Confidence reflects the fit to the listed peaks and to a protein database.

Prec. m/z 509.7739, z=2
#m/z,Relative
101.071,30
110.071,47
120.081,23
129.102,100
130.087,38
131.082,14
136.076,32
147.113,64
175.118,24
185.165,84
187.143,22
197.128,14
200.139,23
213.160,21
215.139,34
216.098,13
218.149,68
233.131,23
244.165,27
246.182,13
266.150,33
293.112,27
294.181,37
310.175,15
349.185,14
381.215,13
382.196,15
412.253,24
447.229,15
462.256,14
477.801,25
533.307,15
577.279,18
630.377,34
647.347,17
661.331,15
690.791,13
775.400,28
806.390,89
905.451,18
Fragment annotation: 147.113 [y(1) +K], 246.182 [y(2) +V], 462.256 [y(4) +SE], 577.279 [y(5) +D], 806.390 [y(7) +TQ], 905.451 [y(8) +V], 213.160 [b(2) +LV], 129.102 [y(1)-H2O], 130.087 [y(1)-NH3], 185.165 [a(2)], 101.071 [Q immonium]
Sequence: LVTQDSEVK
Probability: 0.99
Modified residues: none
Chemical formula: C43H75N11O17
Calculated monoisotopic mass: 1017.5342 Da
Share of listed intensity explained: 41%
Cleavages seen: 6 of 8
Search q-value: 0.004

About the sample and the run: The proteins underwent trypsin digestion. Frag. method: HCD.